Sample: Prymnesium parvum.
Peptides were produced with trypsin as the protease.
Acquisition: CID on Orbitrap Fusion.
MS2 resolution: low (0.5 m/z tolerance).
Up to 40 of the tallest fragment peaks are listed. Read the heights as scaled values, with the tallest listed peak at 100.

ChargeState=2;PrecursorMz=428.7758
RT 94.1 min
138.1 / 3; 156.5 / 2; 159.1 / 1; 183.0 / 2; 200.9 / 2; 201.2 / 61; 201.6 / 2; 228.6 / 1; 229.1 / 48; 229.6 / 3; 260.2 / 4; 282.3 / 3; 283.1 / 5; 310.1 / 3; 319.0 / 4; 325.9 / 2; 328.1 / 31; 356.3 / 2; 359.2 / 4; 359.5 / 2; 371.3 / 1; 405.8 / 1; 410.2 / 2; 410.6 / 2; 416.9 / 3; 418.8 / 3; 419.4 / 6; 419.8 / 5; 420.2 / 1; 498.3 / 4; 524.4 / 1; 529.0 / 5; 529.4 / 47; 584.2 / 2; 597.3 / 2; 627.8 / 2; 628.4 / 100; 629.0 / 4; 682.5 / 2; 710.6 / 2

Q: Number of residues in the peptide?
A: Peptide length = 8 residues.

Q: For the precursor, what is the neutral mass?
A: The value is 855.537 Da, the product of (m/z − 1.00728) and 2.

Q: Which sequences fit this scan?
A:
1. DLVGLVLK, 98%

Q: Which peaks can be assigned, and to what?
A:
a2	201.2
b2	229.1
y2	260.2
b3-18	310.1
b3	328.1
y3	359.2
precursor-18^2	419.8
b5	498.3
y5	529.4
y6	628.4
b7	710.6

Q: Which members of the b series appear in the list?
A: b2, b3, b5 and b7.

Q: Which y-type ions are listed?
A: y2, y3, y5 and y6.

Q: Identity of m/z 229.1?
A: m/z 229.1 is b2: the first 2 residues (DL), charge 1+.